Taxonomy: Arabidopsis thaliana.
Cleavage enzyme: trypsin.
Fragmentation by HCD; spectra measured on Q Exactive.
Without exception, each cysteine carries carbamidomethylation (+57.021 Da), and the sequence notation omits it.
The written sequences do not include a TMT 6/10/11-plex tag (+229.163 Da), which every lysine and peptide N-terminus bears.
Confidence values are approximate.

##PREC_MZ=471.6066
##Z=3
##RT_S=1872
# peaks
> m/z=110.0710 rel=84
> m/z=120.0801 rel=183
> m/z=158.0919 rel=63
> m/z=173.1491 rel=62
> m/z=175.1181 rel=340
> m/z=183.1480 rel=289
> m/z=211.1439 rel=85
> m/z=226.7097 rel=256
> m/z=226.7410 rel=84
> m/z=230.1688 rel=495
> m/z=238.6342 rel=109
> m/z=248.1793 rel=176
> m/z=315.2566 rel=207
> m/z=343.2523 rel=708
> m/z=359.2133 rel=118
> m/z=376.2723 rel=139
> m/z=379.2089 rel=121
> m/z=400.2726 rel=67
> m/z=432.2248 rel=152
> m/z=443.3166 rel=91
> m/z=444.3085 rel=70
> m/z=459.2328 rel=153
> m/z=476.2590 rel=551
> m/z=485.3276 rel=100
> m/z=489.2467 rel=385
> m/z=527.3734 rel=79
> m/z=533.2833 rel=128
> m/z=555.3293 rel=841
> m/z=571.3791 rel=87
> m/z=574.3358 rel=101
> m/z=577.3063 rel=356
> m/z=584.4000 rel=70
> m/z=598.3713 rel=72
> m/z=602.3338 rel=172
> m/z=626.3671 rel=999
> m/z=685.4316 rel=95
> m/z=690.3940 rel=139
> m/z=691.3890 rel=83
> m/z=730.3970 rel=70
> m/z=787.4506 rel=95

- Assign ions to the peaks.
  b4 (626.3671), b3 (555.3293), b1 (343.2523), y4 (476.2590), cleaved tag (230.1688), y5 (577.3063), y1 (175.1181), internal PI-CO (183.1480), a1 (315.2566), Imm-F (120.0801), y4-NH3 (459.2328), y6 (690.3940), y3 (379.2089), y4(2+) (238.6342), y7 (787.4506), internal PI (211.1439), y6 iso1 (691.3890), a4 (598.3713), y1-NH3 (158.0919)

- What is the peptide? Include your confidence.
  #1 LPDAPITPGFR [0.99]

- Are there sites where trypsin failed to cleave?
  None present.